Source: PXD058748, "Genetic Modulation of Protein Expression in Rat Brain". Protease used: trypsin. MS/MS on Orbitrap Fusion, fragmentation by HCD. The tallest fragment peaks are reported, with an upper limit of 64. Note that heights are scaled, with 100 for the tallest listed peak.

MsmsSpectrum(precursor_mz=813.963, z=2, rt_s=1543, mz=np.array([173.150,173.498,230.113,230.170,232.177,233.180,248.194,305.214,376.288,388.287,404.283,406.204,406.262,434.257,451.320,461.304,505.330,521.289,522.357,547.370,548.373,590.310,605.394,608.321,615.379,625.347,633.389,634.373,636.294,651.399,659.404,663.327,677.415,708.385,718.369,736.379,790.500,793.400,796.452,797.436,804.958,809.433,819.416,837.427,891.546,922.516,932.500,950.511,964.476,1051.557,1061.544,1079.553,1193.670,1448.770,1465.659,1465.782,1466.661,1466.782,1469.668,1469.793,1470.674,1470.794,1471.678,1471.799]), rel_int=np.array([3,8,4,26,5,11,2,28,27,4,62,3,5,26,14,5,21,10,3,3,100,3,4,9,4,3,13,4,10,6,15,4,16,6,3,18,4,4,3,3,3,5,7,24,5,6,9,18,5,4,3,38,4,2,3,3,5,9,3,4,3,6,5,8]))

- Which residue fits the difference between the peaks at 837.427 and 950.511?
  The spacing comes out at 113.084. That corresponds to leucine or isoleucine (L/I), residue mass 113.084.

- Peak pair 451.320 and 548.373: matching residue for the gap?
  A difference of 97.053 is observed; it matches proline (P), residue mass 97.053.

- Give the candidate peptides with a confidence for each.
  [TMTpro]-ESSQTIEPK[TMTpro]
Conf.: 99%

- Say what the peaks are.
  m/z 548.373: y2
m/z 1079.553: b7
m/z 305.214: tag ion
m/z 434.257: b1
m/z 837.427: b5
m/z 736.379: b4
m/z 950.511: b6
m/z 677.415: y3
m/z 659.404: y3-H2O
m/z 451.320: y1
m/z 521.289: b2
m/z 608.321: b3
m/z 932.500: b6-H2O
m/z 819.416: b5-H2O
m/z 708.385: a4
m/z 922.516: a6
m/z 891.546: y5
m/z 406.262: a1
m/z 809.433: a5
m/z 790.500: y4
m/z 230.113: QT internal
m/z 1051.557: a7
m/z 1193.670: y8
m/z 804.958: parent-H2O++
m/z 718.369: b4-H2O
m/z 590.310: b3-H2O
m/z 1061.544: b7-H2O

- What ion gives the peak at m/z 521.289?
  At m/z 521.289 the ion is b2, which denotes the first 2 residues (ES), charge 1+.

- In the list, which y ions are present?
  y1, y2, y3, y4, y5 and y8.